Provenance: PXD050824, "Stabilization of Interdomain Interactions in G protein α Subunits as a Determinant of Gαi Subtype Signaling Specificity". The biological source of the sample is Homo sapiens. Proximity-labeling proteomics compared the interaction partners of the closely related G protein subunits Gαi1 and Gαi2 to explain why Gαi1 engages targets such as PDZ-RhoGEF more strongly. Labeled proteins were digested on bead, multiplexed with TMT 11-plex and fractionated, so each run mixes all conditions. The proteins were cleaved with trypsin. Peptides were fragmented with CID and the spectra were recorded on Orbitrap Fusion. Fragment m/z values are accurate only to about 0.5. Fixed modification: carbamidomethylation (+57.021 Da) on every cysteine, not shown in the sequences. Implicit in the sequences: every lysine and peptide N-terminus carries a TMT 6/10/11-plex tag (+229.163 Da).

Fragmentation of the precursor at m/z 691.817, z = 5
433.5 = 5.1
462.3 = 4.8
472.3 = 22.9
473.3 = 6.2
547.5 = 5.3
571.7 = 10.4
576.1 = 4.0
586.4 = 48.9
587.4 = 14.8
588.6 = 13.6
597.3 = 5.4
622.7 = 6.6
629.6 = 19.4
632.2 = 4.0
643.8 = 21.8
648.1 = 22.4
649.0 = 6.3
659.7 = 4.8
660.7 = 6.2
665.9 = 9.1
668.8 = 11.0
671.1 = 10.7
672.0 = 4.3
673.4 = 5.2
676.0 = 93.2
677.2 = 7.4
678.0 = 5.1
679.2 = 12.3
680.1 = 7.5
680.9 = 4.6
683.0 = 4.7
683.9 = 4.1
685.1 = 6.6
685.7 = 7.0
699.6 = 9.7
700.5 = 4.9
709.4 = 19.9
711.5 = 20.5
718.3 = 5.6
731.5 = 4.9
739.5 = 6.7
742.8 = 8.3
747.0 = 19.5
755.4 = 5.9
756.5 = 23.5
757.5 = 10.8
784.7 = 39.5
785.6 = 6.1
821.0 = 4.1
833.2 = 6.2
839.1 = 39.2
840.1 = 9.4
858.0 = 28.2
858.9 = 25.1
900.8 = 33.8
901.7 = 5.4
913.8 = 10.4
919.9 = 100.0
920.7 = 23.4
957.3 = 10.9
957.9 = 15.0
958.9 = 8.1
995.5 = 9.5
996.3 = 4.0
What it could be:
1. KTKPIVKPQTSPEYGQGINPISR: fairly confident, 95%
Molecular formula: C145[13C]16H268N36[15N]4O42
Cleavages seen: 8 of 22
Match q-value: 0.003
Observed mass: 3454.049 Da
Peak assignments: 472.3 = y4, 473.3 = y4+i, 586.4 = y5, 665.9 = y12²⁺, 699.6 = y6, 700.5 = y6+i, 709.4 = y13²⁺ or b11³⁺, 756.5 = y7, 757.5 = y7+i, 784.7 = b13³⁺, 839.1 = b14³⁺, 858.0 = b15³⁺, 900.8 = b16³⁺, 919.9 = b17³⁺, 995.5 = b19³⁺